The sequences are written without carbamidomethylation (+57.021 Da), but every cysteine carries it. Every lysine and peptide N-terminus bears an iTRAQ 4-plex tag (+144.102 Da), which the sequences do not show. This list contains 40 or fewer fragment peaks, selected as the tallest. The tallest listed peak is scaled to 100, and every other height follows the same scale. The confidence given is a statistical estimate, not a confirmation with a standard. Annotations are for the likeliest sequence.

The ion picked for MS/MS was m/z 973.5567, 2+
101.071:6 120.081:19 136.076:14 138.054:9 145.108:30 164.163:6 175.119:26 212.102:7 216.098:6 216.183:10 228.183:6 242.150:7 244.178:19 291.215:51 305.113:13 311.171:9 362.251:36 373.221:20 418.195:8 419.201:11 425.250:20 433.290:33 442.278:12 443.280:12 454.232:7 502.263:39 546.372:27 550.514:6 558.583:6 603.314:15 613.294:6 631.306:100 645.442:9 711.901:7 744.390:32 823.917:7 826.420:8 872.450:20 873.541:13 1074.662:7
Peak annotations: b4 (631.31); y1 (291.22); b3 (502.26); y2 (362.25); y3 (433.29); b5 (744.39); whole tag (145.11); y4 (546.37); b6 (872.45); b2 (373.22); b1 (244.18); a4 (603.31); a1 (216.18); y5 (645.44); y9 (1074.66); int(IQ) (242.15); int(SQ) (216.10); b4-H2O (613.29); Imm-Q (101.07)
Plausible peptides: {"VEEEIQTLSQVLAAK": "secure"}
Mods: only the fixed ones
Calculated monoisotopic mass: 1945.0975 Da
Error: +0.7 ppm
Explained intensity: 68%
Backbone bonds with an ion: 11 of 14
Taxon: Mus musculus
Precursor neutral mass: 1945.099 Da
Order taken from the database: T7-Q10

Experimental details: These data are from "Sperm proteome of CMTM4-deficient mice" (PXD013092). The sample analysed here came from Mus musculus. The sample: material: sperm; itraq mix: Cmtm4 knockout and wild type. Cleavage enzyme: trypsin. Acquisition was done on Q Exactive.